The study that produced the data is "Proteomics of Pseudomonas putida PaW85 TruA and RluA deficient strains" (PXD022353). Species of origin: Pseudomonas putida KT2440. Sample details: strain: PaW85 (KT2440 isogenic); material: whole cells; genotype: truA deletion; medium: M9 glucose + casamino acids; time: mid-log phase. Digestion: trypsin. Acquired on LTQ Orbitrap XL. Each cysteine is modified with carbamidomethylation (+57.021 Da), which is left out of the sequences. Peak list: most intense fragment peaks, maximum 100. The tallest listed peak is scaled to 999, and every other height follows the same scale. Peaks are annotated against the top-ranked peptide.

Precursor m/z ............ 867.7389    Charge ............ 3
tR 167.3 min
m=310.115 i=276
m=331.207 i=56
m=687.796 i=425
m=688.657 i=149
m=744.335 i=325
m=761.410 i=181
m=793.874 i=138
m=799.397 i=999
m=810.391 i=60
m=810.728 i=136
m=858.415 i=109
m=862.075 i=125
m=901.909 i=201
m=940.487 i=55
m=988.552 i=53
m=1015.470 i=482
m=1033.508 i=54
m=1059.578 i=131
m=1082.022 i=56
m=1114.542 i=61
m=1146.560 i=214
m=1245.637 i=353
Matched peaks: 310.115: b3, 687.796: b12++, 744.335: b13++, 793.874: b14++, 799.397: y7, 810.391: y21+++, 810.728: y21+++ M+1, 862.075: precursor-NH3+++, 901.909: b16++, 1015.470: y9, 1082.022: y19++, 1114.542: y10, 1146.560: y20++
Assignment: DGHEDYIRETTGLVTDPYFSGTK (highly likely)
Calculated mass: 2600.2031 Da
Share of listed intensity explained: 75%
Backbone bonds with an ion: 7 of 22
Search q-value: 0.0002
From protein: Glycerol kinase (glpK, Q88NX8)
Residues: 122-144
Taxon: Pseudomonas putida
Order not fixed by the main ion series: D1-G2, D5-G12, T15-D16, P17-K23
Probably co-isolated: DADWGEANLTTIDGVR, charge 2, m/z 866.91; its peaks: 331.207: y3, 761.410: y7, 1059.578: y10, 1245.637: y12